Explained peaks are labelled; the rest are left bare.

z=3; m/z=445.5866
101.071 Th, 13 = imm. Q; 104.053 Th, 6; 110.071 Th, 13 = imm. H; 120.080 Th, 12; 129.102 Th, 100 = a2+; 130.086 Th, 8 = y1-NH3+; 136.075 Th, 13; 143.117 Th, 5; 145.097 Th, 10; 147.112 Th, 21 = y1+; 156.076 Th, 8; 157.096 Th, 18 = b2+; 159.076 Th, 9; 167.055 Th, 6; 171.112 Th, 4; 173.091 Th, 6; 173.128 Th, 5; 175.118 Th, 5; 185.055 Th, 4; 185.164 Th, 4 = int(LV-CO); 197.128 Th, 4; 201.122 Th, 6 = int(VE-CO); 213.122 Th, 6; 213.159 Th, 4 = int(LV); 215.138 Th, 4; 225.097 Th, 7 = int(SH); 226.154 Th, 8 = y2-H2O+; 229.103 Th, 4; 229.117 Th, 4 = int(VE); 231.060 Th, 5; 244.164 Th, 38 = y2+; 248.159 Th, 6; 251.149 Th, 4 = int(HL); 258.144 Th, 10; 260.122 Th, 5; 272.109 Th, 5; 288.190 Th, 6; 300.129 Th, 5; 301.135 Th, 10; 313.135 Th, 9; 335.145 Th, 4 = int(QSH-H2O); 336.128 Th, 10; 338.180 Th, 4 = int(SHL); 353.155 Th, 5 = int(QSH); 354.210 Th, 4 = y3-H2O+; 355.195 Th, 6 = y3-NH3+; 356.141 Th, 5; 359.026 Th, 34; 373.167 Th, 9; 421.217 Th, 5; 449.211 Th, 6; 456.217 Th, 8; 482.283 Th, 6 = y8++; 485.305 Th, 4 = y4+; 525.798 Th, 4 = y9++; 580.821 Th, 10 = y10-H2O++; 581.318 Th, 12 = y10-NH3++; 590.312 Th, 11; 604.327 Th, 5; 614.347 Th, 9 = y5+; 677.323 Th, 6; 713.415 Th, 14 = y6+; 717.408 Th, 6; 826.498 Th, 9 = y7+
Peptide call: GVQSHLVEIQPK
Match confidence: 0.99
Molecular formula: C59H99N17O18
Share of listed intensity explained: 55%
Bond coverage: 9 of 11
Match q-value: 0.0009
Residues whose order the peaks leave open: G1-V2, I9-Q10

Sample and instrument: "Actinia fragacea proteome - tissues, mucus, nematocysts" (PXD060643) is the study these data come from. Source species: Actinia fragacea. Peptides were generated by digestion with trypsin. Measured on Q Exactive HF.